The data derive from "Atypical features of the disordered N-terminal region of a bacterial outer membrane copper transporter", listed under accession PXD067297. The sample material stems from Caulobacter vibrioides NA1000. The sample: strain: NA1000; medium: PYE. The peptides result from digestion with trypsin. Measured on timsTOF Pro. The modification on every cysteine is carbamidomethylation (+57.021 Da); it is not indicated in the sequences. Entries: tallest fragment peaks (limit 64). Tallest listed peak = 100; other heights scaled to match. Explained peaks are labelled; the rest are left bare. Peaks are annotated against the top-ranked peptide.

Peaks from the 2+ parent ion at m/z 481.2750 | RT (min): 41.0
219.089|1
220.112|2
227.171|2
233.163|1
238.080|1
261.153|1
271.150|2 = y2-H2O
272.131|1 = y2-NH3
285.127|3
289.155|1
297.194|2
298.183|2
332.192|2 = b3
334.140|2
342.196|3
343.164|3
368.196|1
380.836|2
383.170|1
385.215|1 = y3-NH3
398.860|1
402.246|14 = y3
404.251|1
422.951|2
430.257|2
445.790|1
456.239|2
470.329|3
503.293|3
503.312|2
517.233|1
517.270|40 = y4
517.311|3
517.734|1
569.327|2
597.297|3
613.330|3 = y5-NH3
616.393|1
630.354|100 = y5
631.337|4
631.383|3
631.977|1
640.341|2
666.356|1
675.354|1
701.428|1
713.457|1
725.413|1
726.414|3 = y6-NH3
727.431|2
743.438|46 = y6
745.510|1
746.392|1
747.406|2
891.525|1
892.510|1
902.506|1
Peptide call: AFILDLNR
Est. probability: 0.99
Next best: none in contention
Error: -4.0 ppm | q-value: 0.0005 | Protein's organism: Caulobacter vibrioides | Precursor neutral mass: 960.535 Da | Order taken from the database: A1-F2, L6-R8